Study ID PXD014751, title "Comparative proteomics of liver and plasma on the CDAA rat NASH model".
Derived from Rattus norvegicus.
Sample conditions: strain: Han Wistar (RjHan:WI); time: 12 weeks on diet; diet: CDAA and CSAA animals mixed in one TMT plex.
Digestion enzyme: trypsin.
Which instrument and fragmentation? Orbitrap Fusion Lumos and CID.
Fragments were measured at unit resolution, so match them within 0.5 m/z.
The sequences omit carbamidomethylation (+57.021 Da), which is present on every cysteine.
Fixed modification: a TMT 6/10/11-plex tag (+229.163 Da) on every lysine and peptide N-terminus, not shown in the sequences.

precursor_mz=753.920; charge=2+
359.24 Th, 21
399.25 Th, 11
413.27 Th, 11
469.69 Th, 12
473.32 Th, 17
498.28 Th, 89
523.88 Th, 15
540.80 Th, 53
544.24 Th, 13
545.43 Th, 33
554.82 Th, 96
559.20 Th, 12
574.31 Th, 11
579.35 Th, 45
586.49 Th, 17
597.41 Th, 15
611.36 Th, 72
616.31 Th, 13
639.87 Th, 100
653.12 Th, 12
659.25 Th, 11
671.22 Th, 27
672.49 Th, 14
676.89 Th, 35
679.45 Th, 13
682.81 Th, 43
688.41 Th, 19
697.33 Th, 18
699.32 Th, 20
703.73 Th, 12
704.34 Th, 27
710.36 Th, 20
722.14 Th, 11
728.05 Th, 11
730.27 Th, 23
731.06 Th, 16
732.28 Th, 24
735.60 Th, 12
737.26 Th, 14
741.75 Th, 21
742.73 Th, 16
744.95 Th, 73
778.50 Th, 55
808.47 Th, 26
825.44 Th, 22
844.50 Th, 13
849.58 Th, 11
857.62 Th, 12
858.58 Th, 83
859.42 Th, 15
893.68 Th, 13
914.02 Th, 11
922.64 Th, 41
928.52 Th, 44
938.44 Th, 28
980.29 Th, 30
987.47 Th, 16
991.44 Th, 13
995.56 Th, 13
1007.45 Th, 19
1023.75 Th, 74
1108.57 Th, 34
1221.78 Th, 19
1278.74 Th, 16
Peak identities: 399.25 = y4, 498.28 = b7^2+, 554.82 = b8^2+, 559.20 = b3, 611.36 = b9^2+, 639.87 = b10^2+, 682.81 = y7, 688.41 = b4, 744.95 = precursor-H2O^2+, 825.44 = b5, 938.44 = b6, 995.56 = b7, 1108.57 = b8, 1221.78 = b9, 1278.74 = b10
Likeliest peptide: AEEEHLGILGPL - almost certain, 98%
Molecular formula: C65[13C]4H112N15[15N]O21
Theoretical neutral mass: 1505.8292 Da
Bond coverage: 8 of 11
Protein: Ceruloplasmin (Cp, A0A8I6A708)
Location: 794-805
Taxon: Rattus norvegicus
Order taken from the database: A1-E3, P11-L12